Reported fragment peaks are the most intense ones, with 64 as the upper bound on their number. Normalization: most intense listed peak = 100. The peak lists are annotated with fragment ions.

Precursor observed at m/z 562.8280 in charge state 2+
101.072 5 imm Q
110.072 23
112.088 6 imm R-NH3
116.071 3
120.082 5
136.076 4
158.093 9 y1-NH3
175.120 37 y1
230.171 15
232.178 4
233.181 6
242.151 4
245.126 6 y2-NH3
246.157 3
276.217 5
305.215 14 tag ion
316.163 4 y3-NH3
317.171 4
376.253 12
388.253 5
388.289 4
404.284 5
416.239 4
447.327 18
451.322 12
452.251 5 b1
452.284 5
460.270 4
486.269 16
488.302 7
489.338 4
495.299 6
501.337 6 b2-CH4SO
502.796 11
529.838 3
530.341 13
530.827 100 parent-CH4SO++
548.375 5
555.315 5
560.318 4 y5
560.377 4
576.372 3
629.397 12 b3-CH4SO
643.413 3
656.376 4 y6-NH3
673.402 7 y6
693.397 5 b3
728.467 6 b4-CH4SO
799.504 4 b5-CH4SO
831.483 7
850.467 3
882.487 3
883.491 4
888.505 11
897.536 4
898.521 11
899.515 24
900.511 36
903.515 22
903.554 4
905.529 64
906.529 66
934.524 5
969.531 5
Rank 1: (tmtpro)-M(ox)IQVASR
Estimated probability: 0.75
Other candidates: (tmtpro)-M(ox)LQVASR [0.10]
Neutral mass: 1123.641 Da

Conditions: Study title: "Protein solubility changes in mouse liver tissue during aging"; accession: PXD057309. Organism: Mus musculus. Liver fractions run on short gels, in-gel trypsin digestion, TMT 18-plex labelling, pooled, basic pH reverse-phase offline fractionation, nano C18 acidic LC-MS/MS (90 min) in data-dependent HCD mode. Recorded for this sample: run type: fraction series; material: liver; fraction: 48. Proteins were proteolysed with trypsin. Precursors were fragmented using HCD; instrument: Orbitrap Exploris 480.